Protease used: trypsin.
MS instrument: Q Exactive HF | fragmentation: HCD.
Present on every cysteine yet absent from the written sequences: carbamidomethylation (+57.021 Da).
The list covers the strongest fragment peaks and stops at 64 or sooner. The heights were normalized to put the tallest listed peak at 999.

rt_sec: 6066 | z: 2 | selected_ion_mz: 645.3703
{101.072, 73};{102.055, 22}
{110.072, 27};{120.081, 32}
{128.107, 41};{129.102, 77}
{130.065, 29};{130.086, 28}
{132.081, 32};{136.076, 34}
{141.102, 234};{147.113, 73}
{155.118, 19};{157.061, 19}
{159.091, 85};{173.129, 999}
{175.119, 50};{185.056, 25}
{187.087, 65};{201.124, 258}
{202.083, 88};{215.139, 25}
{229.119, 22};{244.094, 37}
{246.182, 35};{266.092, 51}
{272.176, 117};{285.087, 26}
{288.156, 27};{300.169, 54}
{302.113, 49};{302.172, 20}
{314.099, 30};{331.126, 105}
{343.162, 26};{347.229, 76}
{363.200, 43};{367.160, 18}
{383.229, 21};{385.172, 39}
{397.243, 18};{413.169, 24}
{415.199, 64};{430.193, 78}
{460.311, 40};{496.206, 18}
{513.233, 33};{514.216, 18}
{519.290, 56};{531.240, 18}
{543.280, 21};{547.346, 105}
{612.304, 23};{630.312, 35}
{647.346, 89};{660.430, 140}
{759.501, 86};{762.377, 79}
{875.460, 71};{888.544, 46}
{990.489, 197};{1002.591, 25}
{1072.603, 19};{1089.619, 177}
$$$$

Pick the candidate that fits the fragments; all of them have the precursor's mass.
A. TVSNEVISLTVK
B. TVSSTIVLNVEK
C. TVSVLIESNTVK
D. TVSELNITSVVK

A fits best. b and y ions matched to peaks: 14 for A, 5 for B, 7 for C and 6 for D.

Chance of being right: 99%
Peaks accounted for: immonium E at 102.055; y1-H2O at 129.102; y1-NH3 at 130.086; y1 at 147.113; a2 at 173.129; b2 at 201.124; int SN at 202.083; int LT at 215.139; int EV at 229.119; int NE at 244.094; y2 at 246.182; b3 at 288.156; int SLT at 302.172; int SNE at 331.126; int NEV at 343.162; y3 at 347.229; b4-NH3 at 385.172; int VSNE at 430.193; y4 at 460.311; b5-H2O at 513.233; b5-NH3 at 514.216; b5 at 531.240; y5 at 547.346; b6-H2O at 612.304; b6 at 630.312; y6 at 660.430; y7 at 759.501; y8 at 888.544; y9 at 1002.591; y10-NH3 at 1072.603; y10 at 1089.619